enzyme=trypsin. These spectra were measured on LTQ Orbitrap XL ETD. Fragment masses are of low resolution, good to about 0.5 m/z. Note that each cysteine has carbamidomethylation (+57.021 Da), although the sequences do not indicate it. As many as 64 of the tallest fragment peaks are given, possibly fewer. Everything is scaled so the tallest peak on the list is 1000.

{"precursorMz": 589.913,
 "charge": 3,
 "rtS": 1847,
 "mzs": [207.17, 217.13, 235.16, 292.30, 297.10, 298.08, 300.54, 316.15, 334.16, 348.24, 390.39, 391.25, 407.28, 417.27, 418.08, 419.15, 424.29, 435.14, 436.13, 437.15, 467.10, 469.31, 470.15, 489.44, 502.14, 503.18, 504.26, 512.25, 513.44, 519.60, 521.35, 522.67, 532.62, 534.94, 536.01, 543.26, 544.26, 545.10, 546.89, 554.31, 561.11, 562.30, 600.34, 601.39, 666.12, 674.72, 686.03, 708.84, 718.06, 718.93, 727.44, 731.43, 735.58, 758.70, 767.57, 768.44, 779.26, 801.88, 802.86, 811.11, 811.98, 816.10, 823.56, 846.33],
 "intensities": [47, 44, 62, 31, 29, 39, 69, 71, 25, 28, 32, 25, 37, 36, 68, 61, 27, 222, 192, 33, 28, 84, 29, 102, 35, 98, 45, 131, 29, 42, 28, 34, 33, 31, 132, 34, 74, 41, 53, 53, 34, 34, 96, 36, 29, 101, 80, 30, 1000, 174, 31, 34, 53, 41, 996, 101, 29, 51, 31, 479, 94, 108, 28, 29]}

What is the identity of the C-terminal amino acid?
Arginine (R)

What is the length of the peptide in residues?
The peptide has 15 residues.

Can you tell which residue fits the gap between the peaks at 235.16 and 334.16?
Spacing 99.00 -> valine (V), residue mass 99.07.

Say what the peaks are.
a2 (207.17) | b2 (235.16) | b3 (334.16) | y4 (503.18) | y4+i (504.26) | y5 (600.34) | y5+i (601.39) | y11^2 (674.72) | y12^2 (718.06) | y6 (731.43) | y13^2 (767.57) | y14^2 (811.11) | y7 (846.33)

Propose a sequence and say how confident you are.
FSVSCM[+15.9949]HGDMPQAER - 0.95

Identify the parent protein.
Probable eukaryotic initiation factor 4A (TCDM_08391, V5ASE8), residues 286 to 300.

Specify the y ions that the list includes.
y4, y5, y6, y7, y11, y12, y13 and y14.

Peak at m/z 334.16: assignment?
At m/z 334.16: b3, corresponding to the first 3 residues (FSV), charge 1+.